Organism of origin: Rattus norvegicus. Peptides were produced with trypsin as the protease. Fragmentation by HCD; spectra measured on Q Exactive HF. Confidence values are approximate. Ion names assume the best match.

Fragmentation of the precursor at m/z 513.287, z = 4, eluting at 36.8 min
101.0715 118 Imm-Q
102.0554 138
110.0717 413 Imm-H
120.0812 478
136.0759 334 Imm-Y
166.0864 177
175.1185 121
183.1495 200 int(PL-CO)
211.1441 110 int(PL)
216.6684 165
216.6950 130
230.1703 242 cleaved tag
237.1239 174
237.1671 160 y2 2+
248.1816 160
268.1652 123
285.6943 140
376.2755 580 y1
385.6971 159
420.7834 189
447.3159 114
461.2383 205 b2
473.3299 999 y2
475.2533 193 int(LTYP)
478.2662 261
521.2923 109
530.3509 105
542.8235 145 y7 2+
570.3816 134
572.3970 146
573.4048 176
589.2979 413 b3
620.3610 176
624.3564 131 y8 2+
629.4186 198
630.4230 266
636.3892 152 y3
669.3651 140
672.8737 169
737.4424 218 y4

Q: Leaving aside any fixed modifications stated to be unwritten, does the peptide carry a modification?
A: Yes, specifically a TMT 6/10/11-plex tag on the N-terminus, carbamidomethylation on C2 and a TMT 6/10/11-plex tag on K13.

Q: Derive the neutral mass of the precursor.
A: It is 2049.119 Da, since (m/z − 1.00728) × 4 gives that value.

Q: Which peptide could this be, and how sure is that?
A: [TMT6plex]-AC[Carbamidomethyl]QLTYPLHTYPK[TMT6plex]
How sure: 0.99

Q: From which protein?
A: Transmembrane protein 59 (Tmem59, D3ZTP3), residues 51 to 63.

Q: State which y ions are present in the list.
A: y1, y2, y3, y4, y7 and y8.